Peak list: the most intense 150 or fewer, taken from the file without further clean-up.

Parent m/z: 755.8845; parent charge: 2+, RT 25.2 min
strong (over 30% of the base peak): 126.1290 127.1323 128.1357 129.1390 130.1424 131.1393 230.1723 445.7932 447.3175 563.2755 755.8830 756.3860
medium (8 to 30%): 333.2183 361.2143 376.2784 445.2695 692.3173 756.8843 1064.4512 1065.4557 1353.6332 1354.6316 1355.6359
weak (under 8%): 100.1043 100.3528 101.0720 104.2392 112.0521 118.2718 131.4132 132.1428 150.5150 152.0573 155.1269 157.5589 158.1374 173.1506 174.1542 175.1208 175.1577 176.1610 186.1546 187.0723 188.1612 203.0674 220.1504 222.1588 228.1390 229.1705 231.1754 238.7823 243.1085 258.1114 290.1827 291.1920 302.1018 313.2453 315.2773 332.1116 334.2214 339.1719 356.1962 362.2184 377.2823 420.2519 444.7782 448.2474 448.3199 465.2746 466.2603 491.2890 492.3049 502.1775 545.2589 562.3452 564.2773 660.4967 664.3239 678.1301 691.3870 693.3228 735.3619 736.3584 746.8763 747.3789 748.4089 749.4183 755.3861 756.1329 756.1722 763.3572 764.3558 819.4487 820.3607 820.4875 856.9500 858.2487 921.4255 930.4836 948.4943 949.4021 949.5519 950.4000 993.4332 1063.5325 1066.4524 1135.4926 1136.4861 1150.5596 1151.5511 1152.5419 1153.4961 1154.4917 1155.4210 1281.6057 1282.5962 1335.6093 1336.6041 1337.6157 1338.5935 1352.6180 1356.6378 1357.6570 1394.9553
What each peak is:
128.1357,reporter ion
129.1390,reporter ion
127.1323,reporter ion
755.8830,parent++
131.1393,reporter ion
126.1290,reporter ion
130.1424,reporter ion
230.1723,cleaved tag
756.3860,parent++ M+1
447.3175,y2
563.2755,b3
756.8843,parent++ M+2
1064.4512,b8
361.2143,b1
692.3173,b4
376.2784,y1
333.2183,a1
1065.4557,b8 M+1
948.4943,y7
748.4089,y5
763.3572,b5
1150.5596,y9
448.3199,y2 M+1
562.3452,y3
819.4487,y6
564.2773,b3 M+1
448.2474,b2
664.3239,a4
231.1754,cleaved tag M+1
693.3228,b4 M+1
746.8763,parent-H2O++
747.3789,parent-H2O++ M+1
132.1428,reporter ion M+1
1135.4926,b9
1066.4524,b8 M+2
930.4836,y7-H2O
735.3619,a5
764.3558,b5 M+1
362.2184,b1 M+1
749.4183,y5 M+1
420.2519,a2
332.1116,int(SDE)
377.2823,y1 M+1
691.3870,y4
1136.4861,b9 M+1
302.1018,int(GED)
203.0674,int(SD)
334.2214,a1 M+1
545.2589,b3-H2O
187.0723,int(GE)
258.1114,int(EAG)
Peptide: (tmt)-MSDEAGEDAK(tmt)
Conf.: 99%
Formula: C56[13C]8H105N13[15N]2O24S
Calculated monoisotopic mass: 1509.7387 Da
Matched intensity: 82%
Precursor neutral mass: 1509.754 Da
Stretches of unproven order: none

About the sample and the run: Protein digestion was performed with trypsin. Ions fragmented via HCD.